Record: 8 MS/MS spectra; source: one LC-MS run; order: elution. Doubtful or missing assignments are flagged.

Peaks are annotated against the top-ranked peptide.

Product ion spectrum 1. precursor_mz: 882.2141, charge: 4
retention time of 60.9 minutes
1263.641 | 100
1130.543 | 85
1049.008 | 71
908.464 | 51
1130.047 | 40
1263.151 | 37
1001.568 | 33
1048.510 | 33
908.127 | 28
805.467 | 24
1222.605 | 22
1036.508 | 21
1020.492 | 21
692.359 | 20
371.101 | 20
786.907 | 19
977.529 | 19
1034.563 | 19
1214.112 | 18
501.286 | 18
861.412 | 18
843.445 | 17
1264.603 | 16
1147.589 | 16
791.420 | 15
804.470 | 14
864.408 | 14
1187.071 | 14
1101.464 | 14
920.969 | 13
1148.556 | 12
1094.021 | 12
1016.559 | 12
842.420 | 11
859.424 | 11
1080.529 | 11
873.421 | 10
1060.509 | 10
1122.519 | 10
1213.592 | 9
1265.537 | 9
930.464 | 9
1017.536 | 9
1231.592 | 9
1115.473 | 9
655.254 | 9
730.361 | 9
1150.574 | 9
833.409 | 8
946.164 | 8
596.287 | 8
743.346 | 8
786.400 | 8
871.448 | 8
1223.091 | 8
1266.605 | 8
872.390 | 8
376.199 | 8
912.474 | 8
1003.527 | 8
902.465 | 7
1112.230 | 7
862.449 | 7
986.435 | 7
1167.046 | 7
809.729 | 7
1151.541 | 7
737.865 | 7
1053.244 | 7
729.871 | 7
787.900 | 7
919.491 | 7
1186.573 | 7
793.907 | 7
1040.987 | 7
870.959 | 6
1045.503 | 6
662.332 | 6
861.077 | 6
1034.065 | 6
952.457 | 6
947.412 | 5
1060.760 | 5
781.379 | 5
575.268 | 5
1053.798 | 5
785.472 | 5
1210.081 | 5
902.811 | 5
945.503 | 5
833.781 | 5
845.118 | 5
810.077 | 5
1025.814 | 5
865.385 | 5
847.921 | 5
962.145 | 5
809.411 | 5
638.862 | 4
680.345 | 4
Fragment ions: {"y7": 791.420, "y9 +PI": 1001.568, "y9²⁺": 501.286, "y17²⁺": 920.969, "y18²⁺ +I": 977.529, "y19²⁺ +I": 1034.065, "b6": 692.359, "b7 +I": 805.467, "b13²⁺": 730.361, "b14²⁺ +I": 786.907, "b15²⁺ +I": 843.445, "b22²⁺": 1213.592, "b22³⁺": 809.411, "b23²⁺ +V": 1263.151, "b23³⁺": 842.420, "b25³⁺ +PI": 912.474, "b26³⁺ +V": 945.503, "b28³⁺ +TD": 1017.536}
Top hit: LIQHAQ(deam)IPPEDSEIITNM(ox)AHLGVPIVTDSTLR
Reliability: unlikely, 35%
Competing matches: LIQ(deam)HAQIPPEDSEIITNM(ox)AHLGVPIVTDSTLR (unlikely, 25%); another sequence or form (possible, 40%)

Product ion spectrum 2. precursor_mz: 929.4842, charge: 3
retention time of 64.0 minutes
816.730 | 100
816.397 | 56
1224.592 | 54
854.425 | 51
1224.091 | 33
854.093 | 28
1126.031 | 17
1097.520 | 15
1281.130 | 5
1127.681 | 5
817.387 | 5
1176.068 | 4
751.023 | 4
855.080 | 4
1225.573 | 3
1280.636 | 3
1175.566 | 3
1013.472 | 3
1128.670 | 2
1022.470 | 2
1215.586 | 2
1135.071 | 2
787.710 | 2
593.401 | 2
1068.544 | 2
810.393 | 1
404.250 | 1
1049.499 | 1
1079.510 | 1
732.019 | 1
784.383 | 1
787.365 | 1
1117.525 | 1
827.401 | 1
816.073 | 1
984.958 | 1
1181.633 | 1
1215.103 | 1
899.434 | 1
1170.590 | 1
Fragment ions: {"y4": 404.250, "y15²⁺": 899.434, "y17²⁺ +GN": 984.958, "y18²⁺ +G": 1013.472, "y20²⁺ +PA": 1097.520, "y21²⁺ +G": 1126.031, "y22²⁺ +V": 1175.566, "y23²⁺ +P": 1224.091, "y23³⁺": 816.397, "y24²⁺ +L": 1280.636, "y24³⁺": 854.093, "b6": 593.401, "y21-NH3²⁺": 1117.525, "y23-NH3²⁺": 1215.586, "y23³⁺ 13C": 816.730, "y24³⁺ 13C": 854.425, "y22²⁺ 13C": 1176.068, "y23²⁺ 13C": 1224.592, "y24²⁺ 13C": 1281.130}
Top hit: LILPVGPAGGNQ(deam)MLEQYDKLQ(deam)DGSIK
Reliability: unlikely, 25%
Competing matches: LILPVGPAGGNQ(deam)MLEQ(deam)YDKLQDGSIK (unlikely, 20%); LILPVGPAGGNQMLEQ(deam)YDKLQ(deam)DGSIK (unlikely, 20%); LILPVGPAGGN(deam)QMLEQYDKLQ(deam)DGSIK (unlikely, 5%); another sequence or form (unlikely, 30%)

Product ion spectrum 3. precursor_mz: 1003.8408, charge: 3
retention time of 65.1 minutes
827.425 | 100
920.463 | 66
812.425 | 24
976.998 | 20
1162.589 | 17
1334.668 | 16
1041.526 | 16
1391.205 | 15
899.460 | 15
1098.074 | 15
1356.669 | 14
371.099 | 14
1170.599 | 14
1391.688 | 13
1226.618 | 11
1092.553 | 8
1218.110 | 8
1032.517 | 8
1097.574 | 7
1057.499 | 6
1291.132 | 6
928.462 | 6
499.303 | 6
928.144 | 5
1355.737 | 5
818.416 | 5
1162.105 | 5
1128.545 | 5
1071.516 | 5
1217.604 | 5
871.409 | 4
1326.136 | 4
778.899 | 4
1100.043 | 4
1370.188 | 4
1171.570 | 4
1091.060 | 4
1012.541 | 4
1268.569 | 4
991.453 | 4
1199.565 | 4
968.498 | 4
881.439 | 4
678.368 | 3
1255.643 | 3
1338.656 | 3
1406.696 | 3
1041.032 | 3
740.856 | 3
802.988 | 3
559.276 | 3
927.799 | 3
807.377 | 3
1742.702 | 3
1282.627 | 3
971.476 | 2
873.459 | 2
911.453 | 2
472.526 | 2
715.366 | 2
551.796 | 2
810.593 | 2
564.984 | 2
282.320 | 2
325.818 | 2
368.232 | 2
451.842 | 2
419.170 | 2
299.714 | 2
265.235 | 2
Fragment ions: {"y4": 499.303, "y6 +TD": 715.366, "y7 +P": 812.425, "y8 +S": 899.460, "y9 +L": 1012.541, "y11 +DK": 1255.643, "y14²⁺ +SDV": 778.899, "y15²⁺ +P": 827.425, "y16²⁺ +W": 920.463, "y17²⁺ +L": 976.998, "y18²⁺ +Q(deam)": 1041.526, "y19²⁺ +L": 1098.074, "y20²⁺ +Q(deam)": 1162.589, "y21²⁺ +Q": 1226.618, "y22²⁺ +E": 1291.132, "y23²⁺ +S": 1334.668, "y24²⁺ +L": 1391.205, "y24³⁺": 927.799, "b8": 928.462, "b9 +Q(deam)": 1057.499, "b10 +L": 1170.599, "b11 +W": 1356.669, "y3-NH3": 368.232, "y8-H2O": 881.439, "y15-H2O²⁺": 818.416, "y17-NH3²⁺": 968.498, "y18-H2O²⁺": 1032.517, "y21-H2O²⁺": 1217.604, "y21-NH3²⁺": 1218.110, "y22-NH3²⁺": 1282.627, "y23-NH3²⁺": 1326.136, "b8-NH3": 911.453, "b11-H2O": 1338.656}
Top hit: VELSEQQ(deam)LQ(deam)LWPSDVDKLSPTDNLPR
Reliability: possible, 50%
Competing matches: VELSEQ(deam)QLQ(deam)LWPSDVDKLSPTDNLPR (possible, 45%)
Protein's organism: Homo sapiens

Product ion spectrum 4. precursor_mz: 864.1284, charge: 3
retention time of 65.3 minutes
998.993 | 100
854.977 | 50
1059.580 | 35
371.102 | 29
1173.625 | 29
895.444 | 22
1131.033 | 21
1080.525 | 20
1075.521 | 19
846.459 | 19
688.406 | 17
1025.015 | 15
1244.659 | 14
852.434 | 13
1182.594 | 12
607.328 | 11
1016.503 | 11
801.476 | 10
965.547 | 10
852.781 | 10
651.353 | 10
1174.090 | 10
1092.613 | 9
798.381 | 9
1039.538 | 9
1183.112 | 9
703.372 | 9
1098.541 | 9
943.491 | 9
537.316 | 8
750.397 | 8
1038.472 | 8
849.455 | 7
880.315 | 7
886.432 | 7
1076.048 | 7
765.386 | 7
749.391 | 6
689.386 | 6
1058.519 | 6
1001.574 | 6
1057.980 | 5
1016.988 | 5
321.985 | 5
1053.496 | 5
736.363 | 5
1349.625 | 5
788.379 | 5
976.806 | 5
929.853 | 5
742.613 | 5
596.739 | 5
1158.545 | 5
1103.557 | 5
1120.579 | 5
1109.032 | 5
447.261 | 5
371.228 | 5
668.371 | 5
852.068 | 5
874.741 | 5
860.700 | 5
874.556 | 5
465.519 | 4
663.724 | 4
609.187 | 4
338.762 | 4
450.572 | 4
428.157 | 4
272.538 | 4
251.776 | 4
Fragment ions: {"y4": 447.261, "y6 +LQ": 688.406, "y7 +L": 801.476, "y9 +QY": 1092.613, "y12²⁺ +QNA": 703.372, "y18²⁺": 1025.015, "y19²⁺ +T": 1075.521, "y21²⁺ +TI": 1182.594, "b9": 943.491, "y18-NH3²⁺": 1016.503, "y21-NH3²⁺": 1174.090}
Top hit: IITITGTQDQ(deam)IQNAQYLLQNSVK
Reliability: unlikely, 30%
Competing matches: IITITGTQDQIQ(deam)NAQYLLQNSVK (unlikely, 15%); IITITGTQ(deam)DQIQNAQYLLQNSVK (unlikely, 10%); IITITGTQDQIQN(deam)AQYLLQNSVK (unlikely, 5%); another sequence or form (possible, 40%)

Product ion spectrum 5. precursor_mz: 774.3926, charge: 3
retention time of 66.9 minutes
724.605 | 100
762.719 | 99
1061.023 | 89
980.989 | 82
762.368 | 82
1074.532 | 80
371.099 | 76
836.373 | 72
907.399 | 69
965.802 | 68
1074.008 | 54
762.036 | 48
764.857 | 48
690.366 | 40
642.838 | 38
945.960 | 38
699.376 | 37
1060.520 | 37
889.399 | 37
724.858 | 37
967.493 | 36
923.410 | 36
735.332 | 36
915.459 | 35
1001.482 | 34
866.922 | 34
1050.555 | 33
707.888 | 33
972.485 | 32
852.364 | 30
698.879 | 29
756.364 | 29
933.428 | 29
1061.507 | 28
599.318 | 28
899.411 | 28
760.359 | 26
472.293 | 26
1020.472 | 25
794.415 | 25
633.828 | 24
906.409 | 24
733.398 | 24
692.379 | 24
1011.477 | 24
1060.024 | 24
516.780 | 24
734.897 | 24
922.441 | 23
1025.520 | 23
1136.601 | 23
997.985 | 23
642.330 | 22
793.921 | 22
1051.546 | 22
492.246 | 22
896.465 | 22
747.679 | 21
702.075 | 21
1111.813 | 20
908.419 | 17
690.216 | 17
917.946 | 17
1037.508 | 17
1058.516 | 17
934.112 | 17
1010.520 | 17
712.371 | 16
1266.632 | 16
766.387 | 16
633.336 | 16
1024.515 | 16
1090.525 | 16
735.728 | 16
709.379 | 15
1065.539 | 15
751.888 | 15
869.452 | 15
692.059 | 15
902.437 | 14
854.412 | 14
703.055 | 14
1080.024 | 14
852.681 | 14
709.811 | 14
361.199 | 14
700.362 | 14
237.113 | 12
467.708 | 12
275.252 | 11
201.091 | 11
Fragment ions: -
Top hit: none found

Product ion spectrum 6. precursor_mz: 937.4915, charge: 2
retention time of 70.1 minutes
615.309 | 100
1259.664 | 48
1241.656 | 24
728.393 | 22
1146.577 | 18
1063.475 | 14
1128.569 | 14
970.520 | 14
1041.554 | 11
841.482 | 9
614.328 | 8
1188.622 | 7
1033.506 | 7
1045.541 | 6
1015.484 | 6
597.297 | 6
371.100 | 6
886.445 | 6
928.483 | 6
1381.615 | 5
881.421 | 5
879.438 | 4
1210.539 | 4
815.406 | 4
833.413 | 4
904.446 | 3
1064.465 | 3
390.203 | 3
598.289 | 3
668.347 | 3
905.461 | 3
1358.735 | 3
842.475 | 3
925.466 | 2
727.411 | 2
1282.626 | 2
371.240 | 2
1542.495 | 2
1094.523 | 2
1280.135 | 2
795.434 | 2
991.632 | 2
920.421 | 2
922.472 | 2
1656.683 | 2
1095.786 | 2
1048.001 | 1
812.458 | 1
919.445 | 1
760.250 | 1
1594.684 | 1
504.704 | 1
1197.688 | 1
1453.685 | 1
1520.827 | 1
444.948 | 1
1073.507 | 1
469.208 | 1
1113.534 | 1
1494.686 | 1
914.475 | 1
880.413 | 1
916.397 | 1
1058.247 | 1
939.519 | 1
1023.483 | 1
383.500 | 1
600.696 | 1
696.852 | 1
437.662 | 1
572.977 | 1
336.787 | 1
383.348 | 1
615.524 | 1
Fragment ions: {"y3 +NQ(deam)K": 390.203, "y6 +IPQ": 728.393, "y7 +I": 841.482, "y8 +E": 970.520, "y9 +A": 1041.554, "y10 +F": 1188.622, "y12 +VA": 1358.735, "b5": 615.309, "b7 +AF": 833.413, "b8 +A": 904.446, "b9 +E": 1033.506, "b10 +I": 1146.577, "b11 +I": 1259.664, "y5-NH3": 598.289, "b5-H2O": 597.297, "b6-H2O": 668.347, "b7-H2O": 815.406, "b8-H2O": 886.445, "b9-H2O": 1015.484, "b10-H2O": 1128.569, "b11-H2O": 1241.656, "prec-H2O²⁺": 928.483}
Top hit: TIDWVAFAEIIPQNQ(deam)K
Reliability: possible, 50%
Competing matches: TIDWVAFAEIIPQN(deam)QK (unlikely, 35%); TIDWVAFAEIIPQ(deam)NQK (unlikely, 10%)
Protein's organism: Homo sapiens

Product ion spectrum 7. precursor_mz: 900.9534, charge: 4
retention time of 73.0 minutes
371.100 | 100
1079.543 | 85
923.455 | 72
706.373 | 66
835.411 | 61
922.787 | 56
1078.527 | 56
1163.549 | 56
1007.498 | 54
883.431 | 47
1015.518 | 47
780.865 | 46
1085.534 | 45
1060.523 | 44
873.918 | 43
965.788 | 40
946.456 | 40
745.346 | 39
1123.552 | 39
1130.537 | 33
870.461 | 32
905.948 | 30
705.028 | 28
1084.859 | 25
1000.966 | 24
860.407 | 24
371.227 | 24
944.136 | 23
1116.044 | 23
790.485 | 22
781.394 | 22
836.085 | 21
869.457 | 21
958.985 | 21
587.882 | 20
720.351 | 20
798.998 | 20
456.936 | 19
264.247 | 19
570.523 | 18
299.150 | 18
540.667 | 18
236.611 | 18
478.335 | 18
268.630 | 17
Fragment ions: {"y6": 706.373, "y7 +E": 835.411, "y9 +TA": 1007.498, "y10 +A": 1078.527, "b12²⁺": 745.346, "b13²⁺ +A": 780.865, "b15²⁺ +SV": 873.918, "b16²⁺ +V": 923.455, "b17²⁺ +A": 958.985, "b18²⁺ +L": 1015.518, "b25³⁺": 922.787, "b26³⁺ +E": 965.788, "b29³⁺ +PFI": 1084.859, "y10-H2O": 1060.523, "internal-IASV": 371.227}
Top hit: VKVEN(deam)HYDFQDIASVVALTQTYATAEPFIDSK
Reliability: possible, 40%
Competing matches: VKVENHYDFQ(deam)DIASVVALTQTYATAEPFIDSK (possible, 40%); another sequence or form (unlikely, 20%)
Protein's organism: Homo sapiens

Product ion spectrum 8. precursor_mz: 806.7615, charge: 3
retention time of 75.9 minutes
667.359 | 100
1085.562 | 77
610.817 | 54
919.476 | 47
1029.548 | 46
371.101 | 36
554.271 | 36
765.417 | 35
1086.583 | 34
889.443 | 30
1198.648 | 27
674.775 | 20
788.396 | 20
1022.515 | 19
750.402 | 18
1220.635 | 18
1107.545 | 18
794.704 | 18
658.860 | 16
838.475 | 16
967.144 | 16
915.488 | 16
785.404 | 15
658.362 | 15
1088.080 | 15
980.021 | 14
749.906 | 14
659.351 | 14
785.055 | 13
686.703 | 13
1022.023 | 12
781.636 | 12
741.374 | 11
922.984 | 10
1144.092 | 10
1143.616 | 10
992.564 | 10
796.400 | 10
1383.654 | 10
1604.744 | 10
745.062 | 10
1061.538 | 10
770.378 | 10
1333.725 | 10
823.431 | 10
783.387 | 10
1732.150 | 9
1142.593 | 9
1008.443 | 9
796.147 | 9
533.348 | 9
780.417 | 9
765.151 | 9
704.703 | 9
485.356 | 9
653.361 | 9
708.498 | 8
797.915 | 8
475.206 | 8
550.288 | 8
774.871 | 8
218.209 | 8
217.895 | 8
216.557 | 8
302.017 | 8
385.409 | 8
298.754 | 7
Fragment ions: -
Top hit: unassigned

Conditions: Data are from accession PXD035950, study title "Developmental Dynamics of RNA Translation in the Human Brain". Sample: Homo sapiens. Experimental condition: material: cerebral cortex; time: adult. Proteolysis was carried out with trypsin. Mass spectrometer: LTQ Orbitrap Velos. Fragmentation method: CID.